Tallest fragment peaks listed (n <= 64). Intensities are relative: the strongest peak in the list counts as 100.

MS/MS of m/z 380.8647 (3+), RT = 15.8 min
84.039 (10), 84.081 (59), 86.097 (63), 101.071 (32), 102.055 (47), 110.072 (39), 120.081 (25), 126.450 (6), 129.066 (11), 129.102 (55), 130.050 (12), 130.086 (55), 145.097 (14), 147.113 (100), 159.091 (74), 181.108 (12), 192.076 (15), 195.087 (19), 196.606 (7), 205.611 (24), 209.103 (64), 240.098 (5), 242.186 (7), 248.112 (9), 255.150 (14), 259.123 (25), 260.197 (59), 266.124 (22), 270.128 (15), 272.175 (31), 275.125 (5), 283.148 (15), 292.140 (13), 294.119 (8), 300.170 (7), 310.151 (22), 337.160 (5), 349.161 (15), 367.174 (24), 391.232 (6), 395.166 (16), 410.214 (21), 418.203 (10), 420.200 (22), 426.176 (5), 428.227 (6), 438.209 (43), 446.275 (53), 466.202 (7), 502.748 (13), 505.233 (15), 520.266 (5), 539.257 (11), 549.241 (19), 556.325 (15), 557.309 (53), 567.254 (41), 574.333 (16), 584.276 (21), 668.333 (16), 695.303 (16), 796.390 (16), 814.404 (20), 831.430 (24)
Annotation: imm. K-NH3 84.081, imm. L/I 86.097, imm. Q 101.071, imm. E 102.055, imm. H 110.072, int GA 129.066, y(1)-H2O 129.102, y(1)-NH3 130.086, a(2) 145.097, y(1) 147.113, imm. W 159.091, int AH-CO 181.108, int HG 195.087, int AH 209.103, y(2)-H2O 242.186, y(2) 260.197, int AHG 266.124, int WL-CO 272.175, b(6)-H2O++ 275.125, b(3)-H2O 292.140, int WL 300.170, b(3) 310.151, int AHGA 337.160, b(4)-H2O 349.161, b(4) 367.174, int HGAE 395.166, a(5) 410.214, b(5)-H2O 420.200, int QWL 428.227, b(5) 438.209, y(3) 446.275, y(9)++ 520.266, a(6) 539.257, b(6)-H2O 549.241, y(4)-H2O 556.325, y(4)-NH3 557.309, b(6) 567.254, y(4) 574.333, b(7) 695.303, y(7)-NH3 814.404, y(7) 831.430
Proposed peptide: TAHGAEQWLK (firm)
Mods: none | Formula: C51H77N15O15 | Share of listed intensity explained: 80% | Bonds covered: 8 of 9 | Protein's organism: Sordaria macrospora | Residues the ladder does not order: A2-H3

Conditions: Source species: Sordaria macrospora. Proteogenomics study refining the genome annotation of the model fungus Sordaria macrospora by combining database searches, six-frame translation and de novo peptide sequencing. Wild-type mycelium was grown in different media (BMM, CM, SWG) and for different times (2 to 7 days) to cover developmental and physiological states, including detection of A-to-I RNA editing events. Recorded for this sample: strain: R19027 (wild type); genotype: wild type; genome: PRJNA391581; material: mycelium; time: 7 days; medium: BMM liquid medium; method: trypsin digestion, pH 8. Digestion of the proteins employed trypsin.